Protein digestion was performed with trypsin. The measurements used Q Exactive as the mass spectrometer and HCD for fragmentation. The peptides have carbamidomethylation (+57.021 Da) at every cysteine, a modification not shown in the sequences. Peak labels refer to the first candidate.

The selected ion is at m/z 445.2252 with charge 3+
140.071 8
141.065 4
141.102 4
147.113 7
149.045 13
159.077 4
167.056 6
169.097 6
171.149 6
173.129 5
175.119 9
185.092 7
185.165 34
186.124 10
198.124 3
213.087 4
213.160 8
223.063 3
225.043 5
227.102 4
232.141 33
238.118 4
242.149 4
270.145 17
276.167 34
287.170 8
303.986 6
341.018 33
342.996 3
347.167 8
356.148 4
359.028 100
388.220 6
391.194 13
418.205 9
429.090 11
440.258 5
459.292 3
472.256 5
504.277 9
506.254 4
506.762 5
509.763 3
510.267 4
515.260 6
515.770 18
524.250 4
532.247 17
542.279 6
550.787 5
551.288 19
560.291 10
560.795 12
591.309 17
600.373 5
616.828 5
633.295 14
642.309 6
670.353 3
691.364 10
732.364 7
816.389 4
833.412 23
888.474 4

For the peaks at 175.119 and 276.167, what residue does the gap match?
Here the gap is 101.048, a match for threonine (T) with its residue mass of 101.048.

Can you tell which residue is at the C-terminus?
R = arginine.

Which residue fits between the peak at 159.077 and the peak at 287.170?
Measured gap 128.093 versus residue mass 128.095: a match to lysine (K).

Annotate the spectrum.
- 276.167: y2
- 591.309: y5
- 270.145: b3-NH3
- 391.194: y3
- 504.277: y4
- 175.119: y1
- 287.170: b3
- 642.309: b6
- 159.077: b2
- 141.065: b2-H2O
- 524.250: y9++

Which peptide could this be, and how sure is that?
TGKPEETSLDTR
Match probability: 0.99

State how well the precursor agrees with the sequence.
The deviation from the calculated m/z of 445.2247 is +1.2 ppm.

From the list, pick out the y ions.
y1, y2, y3, y4, y5 and y9.

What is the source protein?
Replication termination factor 2 (RTF2, Q0VCR1), residues 225 to 236.

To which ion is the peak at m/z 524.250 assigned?
m/z 524.250 corresponds to y9++, i.e. the last 9 residues (PEETSLDTR), charge 2+.